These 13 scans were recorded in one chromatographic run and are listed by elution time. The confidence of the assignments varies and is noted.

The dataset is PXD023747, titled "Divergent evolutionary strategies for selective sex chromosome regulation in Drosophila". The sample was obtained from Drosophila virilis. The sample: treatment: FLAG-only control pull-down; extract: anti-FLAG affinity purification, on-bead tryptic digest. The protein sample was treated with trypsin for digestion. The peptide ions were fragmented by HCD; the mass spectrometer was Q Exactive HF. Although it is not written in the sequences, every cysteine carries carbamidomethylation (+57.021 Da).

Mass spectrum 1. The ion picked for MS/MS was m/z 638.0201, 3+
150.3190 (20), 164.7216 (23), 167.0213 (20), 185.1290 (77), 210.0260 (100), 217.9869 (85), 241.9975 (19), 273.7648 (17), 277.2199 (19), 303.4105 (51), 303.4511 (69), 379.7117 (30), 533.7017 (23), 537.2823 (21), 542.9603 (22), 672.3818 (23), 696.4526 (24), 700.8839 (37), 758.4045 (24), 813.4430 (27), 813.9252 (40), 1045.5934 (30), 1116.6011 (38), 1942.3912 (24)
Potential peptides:
- LATPQGGAVAGTQTQVQRK picked at isotope +1 [0.90]
Bond coverage: 6 of 18
Protein: C2H2-type domain-containing protein (Dvir\GJ13882, B4LHB7)
Interpreted peaks: {"1045.5934": "y9", "1116.6011": "y10", "672.3818": "y13²⁺", "700.8839": "y14²⁺", "813.4430": "y16²⁺", "185.1290": "b2"}

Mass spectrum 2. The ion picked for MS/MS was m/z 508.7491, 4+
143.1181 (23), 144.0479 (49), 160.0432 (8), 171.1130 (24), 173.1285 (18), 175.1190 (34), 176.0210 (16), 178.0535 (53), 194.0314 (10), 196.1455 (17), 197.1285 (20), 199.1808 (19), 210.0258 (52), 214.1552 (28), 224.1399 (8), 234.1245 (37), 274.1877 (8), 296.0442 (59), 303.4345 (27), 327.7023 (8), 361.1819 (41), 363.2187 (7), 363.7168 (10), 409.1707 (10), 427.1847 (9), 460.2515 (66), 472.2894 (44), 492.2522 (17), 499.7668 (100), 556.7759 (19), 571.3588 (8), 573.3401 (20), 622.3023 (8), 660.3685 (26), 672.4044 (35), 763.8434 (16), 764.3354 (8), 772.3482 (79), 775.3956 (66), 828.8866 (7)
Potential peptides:
- NFLIGENMEEEREHKR picked at isotope +1 [0.90]
Bond coverage: 7 of 15
Protein: U4/U6.U5 tri-snRNP-associated protein 1 (Dvir\GJ17470, B4LQI3)
Interpreted peaks: {"175.1190": "y1", "363.2187": "y5²⁺", "492.2522": "y7²⁺", "556.7759": "y8²⁺", "622.3023": "y9²⁺", "772.3482": "y12²⁺", "828.8866": "y13²⁺", "763.8434": "y12-NH3²⁺", "234.1245": "a2", "363.7168": "y5²⁺ M+1"}

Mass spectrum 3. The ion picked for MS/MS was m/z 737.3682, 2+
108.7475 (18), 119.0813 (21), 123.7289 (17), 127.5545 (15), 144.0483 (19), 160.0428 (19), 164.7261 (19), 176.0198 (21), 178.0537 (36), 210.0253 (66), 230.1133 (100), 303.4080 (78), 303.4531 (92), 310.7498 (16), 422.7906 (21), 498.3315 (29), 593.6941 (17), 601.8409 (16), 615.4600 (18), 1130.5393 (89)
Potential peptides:
- TQLPSSEDELTPR picked at isotope +1 [0.60]
- anything else [0.40]
Interpreted peaks: {"1130.5393": "y10", "230.1133": "b2"}

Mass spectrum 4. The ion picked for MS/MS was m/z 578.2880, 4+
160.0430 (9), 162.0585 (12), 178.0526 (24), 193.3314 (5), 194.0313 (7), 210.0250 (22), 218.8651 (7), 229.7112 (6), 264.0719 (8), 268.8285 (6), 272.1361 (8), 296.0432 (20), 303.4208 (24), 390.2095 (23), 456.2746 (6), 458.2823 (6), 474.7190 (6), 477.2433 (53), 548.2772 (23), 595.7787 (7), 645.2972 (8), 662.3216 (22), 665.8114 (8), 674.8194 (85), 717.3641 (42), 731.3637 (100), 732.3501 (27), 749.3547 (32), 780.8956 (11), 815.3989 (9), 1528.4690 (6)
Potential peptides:
- RDYRPMELETGLVSNASGSAR picked at isotope +1 [0.99]
Bond coverage: 10 of 20
Protein: Ribosomal RNA-processing protein 42 (Dvir\GJ22278, B4LL43)
Interpreted peaks: {"390.2095": "y4", "477.2433": "y5", "548.2772": "y6", "662.3216": "y7", "749.3547": "y8", "272.1361": "b2", "474.7190": "b7²⁺", "595.7787": "b9²⁺", "674.8194": "b11²⁺", "731.3637": "b12²⁺", "780.8956": "b13²⁺", "645.2972": "y7-NH3", "665.8114": "b11-H2O²⁺", "815.3989": "b14-H2O²⁺"}

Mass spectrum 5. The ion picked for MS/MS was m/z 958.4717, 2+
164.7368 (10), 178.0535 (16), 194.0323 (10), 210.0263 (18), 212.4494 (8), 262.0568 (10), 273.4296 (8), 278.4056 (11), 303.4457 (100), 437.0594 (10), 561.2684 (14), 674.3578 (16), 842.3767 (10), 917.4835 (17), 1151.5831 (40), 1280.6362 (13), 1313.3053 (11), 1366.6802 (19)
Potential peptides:
- YGLSQSQSFSGVLGQSNR picked at isotope +1 [0.90]
Bond coverage: 5 of 17
Protein: Uncharacterized protein (Dvir\GJ16572, B4M6V0)
Interpreted peaks: {"561.2684": "y5", "674.3578": "y6", "917.4835": "y9", "1151.5831": "y11", "1366.6802": "y13"}

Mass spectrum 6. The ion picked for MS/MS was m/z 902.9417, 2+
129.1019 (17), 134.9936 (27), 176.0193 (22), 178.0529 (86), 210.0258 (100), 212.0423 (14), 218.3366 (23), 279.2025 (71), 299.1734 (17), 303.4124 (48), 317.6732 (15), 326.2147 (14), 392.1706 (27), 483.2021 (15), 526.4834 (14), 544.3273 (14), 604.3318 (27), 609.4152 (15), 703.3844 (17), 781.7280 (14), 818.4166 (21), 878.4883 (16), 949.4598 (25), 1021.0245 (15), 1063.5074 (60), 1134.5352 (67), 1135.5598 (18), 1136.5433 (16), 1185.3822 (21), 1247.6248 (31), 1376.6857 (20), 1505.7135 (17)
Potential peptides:
- VAQEELANMDVLVCGR picked at isotope +1 [0.99]
Bond coverage: 10 of 15
Protein: Uncharacterized protein, isoform C (Dvir\GJ13558, A0A0Q9WIG9)
Interpreted peaks: {"392.1706": "y3", "604.3318": "y5", "703.3844": "y6", "818.4166": "y7", "949.4598": "y8", "1063.5074": "y9", "1134.5352": "y10", "1247.6248": "y11", "1376.6857": "y12", "1505.7135": "y13", "299.1734": "b3"}

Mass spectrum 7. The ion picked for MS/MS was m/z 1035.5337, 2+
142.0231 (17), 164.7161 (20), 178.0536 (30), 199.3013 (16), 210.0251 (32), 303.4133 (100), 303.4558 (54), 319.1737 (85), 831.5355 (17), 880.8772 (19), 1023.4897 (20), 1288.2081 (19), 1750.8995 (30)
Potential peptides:
- FFKERDAELAIALMDGSR picked at isotope +1 [0.60]
- anything else [0.40]
Interpreted peaks: {"319.1737": "y3", "1023.4897": "b8", "1750.8995": "b15"}

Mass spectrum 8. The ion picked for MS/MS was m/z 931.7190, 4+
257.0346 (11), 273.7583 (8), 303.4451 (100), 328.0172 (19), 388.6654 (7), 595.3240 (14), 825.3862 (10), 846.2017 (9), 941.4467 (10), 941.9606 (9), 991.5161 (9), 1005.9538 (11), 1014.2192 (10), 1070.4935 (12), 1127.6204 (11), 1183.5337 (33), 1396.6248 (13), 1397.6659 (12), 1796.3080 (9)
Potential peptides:
- TVILTLKDQDVLNEEEGDTLVNVNMIDDERYK picked at isotope +2 [0.55]
- anything else [0.45]
Interpreted peaks: {"595.3240": "y4", "825.3862": "y6", "1183.5337": "y9", "1396.6248": "y11", "941.4467": "y16²⁺", "1005.9538": "y17²⁺", "1070.4935": "y18²⁺", "1127.6204": "b10"}

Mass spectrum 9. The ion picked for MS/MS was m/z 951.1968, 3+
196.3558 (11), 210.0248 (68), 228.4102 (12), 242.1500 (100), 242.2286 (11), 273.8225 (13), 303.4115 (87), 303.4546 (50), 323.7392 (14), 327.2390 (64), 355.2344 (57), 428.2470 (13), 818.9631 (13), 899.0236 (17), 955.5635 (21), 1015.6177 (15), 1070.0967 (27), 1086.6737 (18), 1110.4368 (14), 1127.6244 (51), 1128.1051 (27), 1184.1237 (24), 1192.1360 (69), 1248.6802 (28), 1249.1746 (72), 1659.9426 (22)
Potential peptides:
- IGALLEDNDLHFEALLATKEQLLRK picked at isotope +1 [0.90]
Bond coverage: 9 of 24
Protein: Serine/arginine repetitive matrix protein 2 (Dvir\GJ13409, B4LBE3)
Interpreted peaks: {"1015.6177": "y8", "1086.6737": "y9", "899.0236": "y15²⁺", "955.5635": "y16²⁺", "1070.0967": "y18²⁺", "1127.6244": "y19²⁺", "1192.1360": "y20²⁺", "1248.6802": "y21²⁺", "242.1500": "b3", "355.2344": "b4", "327.2390": "a4", "1249.1746": "y21²⁺ M+1"}

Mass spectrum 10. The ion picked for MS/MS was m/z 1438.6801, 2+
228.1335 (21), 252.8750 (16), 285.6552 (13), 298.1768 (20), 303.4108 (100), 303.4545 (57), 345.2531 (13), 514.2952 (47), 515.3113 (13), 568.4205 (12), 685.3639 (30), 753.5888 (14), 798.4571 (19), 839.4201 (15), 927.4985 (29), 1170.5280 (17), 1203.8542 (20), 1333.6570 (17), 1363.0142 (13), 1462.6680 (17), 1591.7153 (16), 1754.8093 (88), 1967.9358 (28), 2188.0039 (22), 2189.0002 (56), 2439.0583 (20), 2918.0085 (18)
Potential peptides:
- LNPLSYGYNVYEEQYDELGNPIER picked at isotope +1 [0.90]
Bond coverage: 11 of 23
Protein: U4/U6.U5 tri-snRNP-associated protein 1 (Dvir\GJ17470, B4LQI3)
Interpreted peaks: {"514.2952": "y4", "685.3639": "y6", "798.4571": "y7", "927.4985": "y8", "1333.6570": "y11", "1462.6680": "y12", "1591.7153": "y13", "1754.8093": "y14", "1967.9358": "y16", "2188.0039": "y18", "228.1335": "b2", "298.1768": "int. PLS", "2189.0002": "y18 M+1"}

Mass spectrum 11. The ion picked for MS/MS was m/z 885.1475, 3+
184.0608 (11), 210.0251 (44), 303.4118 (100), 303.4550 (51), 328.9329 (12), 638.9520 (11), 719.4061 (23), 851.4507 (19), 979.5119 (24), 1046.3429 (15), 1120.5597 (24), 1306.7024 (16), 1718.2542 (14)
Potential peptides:
- RQQPNQVAGLVDLLNESAPQLSFK picked at isotope +1 [0.60]
- anything else [0.40]
Interpreted peaks: {"719.4061": "y6", "1120.5597": "y10", "851.4507": "b7", "979.5119": "b9", "1306.7024": "b12"}

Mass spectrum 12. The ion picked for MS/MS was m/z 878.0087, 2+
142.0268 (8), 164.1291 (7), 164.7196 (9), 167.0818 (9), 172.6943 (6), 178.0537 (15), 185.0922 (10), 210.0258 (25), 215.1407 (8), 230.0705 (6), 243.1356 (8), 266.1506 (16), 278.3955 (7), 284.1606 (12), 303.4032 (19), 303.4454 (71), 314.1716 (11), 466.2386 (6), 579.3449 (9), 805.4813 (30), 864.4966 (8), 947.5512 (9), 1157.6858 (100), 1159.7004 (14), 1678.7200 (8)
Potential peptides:
- LEAPSVPLAAPTLSLFK picked at isotope +1 [0.90]
Bond coverage: 5 of 16
Protein: Exosome complex component 10 homolog (Dvir\GJ23053, B4M173)
Interpreted peaks: {"805.4813": "y7", "947.5512": "y9", "1157.6858": "y11", "579.3449": "y11²⁺", "243.1356": "b2", "314.1716": "b3", "215.1407": "a2", "167.0818": "int. PS-H2O", "185.0922": "int. PS", "266.1506": "int. PSV-H2O", "284.1606": "int. PSV"}

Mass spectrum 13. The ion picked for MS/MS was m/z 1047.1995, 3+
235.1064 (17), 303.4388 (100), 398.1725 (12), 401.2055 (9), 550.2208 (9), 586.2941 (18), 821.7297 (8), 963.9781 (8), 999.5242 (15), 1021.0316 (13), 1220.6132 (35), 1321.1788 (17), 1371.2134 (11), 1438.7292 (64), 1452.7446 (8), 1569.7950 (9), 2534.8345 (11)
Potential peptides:
- SFYTSISEALLASAKMPNLDSVQVGGTHSK picked at isotope +1 [0.90]
Bond coverage: 8 of 29
Protein: HECT-type E3 ubiquitin transferase (Dvir\GJ11179, B4MC97)
Interpreted peaks: {"586.2941": "y6", "999.5242": "y10", "1438.7292": "y14", "963.9781": "y19²⁺", "1220.6132": "y24²⁺", "1371.2134": "y27²⁺", "1452.7446": "y28²⁺", "235.1064": "b2", "398.1725": "b3", "1569.7950": "b15", "401.2055": "int. ISEA"}